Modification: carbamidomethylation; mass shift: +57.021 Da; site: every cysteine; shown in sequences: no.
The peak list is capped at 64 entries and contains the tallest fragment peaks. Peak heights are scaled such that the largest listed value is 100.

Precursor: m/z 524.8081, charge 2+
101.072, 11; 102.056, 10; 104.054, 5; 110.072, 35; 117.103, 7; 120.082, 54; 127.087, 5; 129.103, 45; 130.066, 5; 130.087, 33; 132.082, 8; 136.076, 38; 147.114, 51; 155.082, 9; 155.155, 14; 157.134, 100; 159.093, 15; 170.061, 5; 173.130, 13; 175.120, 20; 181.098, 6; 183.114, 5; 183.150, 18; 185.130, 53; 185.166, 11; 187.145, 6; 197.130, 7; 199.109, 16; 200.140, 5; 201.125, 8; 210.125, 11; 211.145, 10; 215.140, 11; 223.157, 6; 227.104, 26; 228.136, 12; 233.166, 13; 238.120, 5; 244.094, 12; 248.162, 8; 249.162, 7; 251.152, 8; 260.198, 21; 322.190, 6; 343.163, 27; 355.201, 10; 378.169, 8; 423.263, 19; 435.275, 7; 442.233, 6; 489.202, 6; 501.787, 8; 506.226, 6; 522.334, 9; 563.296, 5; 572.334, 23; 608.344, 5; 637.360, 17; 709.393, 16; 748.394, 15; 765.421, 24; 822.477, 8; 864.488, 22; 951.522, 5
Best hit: ALVQDVYLK [confident]
Mods: none | Calculated monoisotopic mass: 1047.5964 Da | Share of listed intensity explained: 50% | Protein match: U3 small nucleolar RNA-associated protein 22 (UTP22, A0A1D8PGM4) | Species: Candida albicans
Explained peaks:
* 157.134 = a2
* 185.130 = b2
* 147.114 = y1
* 129.103 = y1-H2O
* 136.076 = imm(Y)
* 130.087 = y1-NH3
* 343.163 = int. VQD
* 765.421 = y6
* 864.488 = y7
* 260.198 = y2
* 423.263 = y3
* 637.360 = y5
* 748.394 = y6-NH3
* 101.072 = imm(Q)
* 522.334 = y4
* 378.169 = int. DVY
* 506.226 = int. QDVY
* 442.233 = int. VQDV
* 608.344 = b6-H2O

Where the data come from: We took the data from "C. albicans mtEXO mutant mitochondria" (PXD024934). Taxonomy: Candida albicans. Experimental condition: material: isolated mitochondria; extract: FASP trypsin digest. The digestion used trypsin. Fragmentation: HCD; instrument: LTQ Orbitrap Elite.